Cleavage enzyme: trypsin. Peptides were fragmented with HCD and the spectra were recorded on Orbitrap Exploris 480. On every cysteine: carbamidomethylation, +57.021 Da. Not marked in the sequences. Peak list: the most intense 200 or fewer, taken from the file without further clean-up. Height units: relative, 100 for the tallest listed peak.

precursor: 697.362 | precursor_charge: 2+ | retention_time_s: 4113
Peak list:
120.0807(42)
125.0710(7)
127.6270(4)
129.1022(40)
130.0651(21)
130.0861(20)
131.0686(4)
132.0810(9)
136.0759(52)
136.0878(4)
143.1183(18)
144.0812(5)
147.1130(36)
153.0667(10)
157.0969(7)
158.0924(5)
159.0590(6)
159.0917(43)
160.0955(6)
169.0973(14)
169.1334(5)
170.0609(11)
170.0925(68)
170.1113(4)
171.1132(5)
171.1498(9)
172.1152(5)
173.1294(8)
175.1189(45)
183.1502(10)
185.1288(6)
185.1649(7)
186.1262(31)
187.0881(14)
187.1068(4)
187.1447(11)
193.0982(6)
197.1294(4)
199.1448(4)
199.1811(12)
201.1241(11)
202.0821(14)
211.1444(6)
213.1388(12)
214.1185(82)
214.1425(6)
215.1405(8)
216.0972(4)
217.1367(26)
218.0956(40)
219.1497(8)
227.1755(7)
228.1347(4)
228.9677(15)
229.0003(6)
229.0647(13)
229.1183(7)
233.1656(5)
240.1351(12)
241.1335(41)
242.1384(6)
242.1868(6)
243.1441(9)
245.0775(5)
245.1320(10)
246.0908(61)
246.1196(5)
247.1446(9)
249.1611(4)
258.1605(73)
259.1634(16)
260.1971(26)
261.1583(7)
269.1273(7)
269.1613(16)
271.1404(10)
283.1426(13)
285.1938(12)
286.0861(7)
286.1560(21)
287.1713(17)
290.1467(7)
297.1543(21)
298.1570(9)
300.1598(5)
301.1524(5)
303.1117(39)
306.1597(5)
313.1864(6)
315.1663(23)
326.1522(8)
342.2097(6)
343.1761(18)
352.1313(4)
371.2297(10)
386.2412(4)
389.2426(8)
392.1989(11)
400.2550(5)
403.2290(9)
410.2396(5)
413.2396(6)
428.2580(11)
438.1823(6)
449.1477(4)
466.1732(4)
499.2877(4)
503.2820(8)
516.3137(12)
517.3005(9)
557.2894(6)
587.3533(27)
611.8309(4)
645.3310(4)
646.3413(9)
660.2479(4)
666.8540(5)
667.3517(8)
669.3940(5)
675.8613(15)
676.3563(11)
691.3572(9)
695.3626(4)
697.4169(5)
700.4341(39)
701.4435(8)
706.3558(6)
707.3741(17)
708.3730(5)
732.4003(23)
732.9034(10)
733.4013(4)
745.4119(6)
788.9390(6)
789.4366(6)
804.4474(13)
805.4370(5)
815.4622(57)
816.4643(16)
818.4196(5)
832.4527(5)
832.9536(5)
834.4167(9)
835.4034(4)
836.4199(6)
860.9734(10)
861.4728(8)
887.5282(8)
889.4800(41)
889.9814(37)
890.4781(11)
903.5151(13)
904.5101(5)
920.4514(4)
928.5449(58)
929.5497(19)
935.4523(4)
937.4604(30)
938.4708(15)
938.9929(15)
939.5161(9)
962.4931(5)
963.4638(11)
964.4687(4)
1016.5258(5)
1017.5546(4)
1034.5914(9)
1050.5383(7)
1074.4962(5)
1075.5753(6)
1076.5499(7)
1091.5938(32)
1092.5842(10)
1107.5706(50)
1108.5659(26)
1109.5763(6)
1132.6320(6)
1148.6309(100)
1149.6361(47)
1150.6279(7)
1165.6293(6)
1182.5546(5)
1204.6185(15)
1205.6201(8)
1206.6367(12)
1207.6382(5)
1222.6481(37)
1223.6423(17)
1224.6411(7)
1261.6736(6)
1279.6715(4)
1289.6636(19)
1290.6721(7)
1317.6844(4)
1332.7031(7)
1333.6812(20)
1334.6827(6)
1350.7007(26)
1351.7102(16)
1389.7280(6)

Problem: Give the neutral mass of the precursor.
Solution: M = (m/z − 1.00728) × 2 = 1392.709 Da.

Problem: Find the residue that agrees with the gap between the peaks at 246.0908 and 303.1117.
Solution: Here the gap is 57.0209, a match for glycine (G) with its residue mass of 57.0215.

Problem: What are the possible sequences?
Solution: NMGYLDLAIIDR
Reliability: 0.99

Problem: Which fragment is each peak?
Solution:
- imm(Y), 136.0759
- y1-NH3, 158.0924
- y1, 175.1189
- a2, 218.0956
- b2-NH3, 229.0647
- b2, 246.0908
- b3-NH3, 286.0861
- y2, 290.1467
- b3, 303.1117
- y6-NH3++, 342.2097
- internal MGY, 352.1313
- y3, 403.2290
- internal LDLA, 413.2396
- a4, 438.1823
- b4-NH3, 449.1477
- b4, 466.1732
- y4-NH3, 499.2877
- y4, 516.3137
- y5, 587.3533
- y6, 700.4341
- y6 iso1, 701.4435
- y7, 815.4622
- y7 iso1, 816.4643
- y8, 928.5449
- y8 iso1, 929.5497
- y10, 1148.6309
- y10 iso1, 1149.6361
- y11, 1279.6715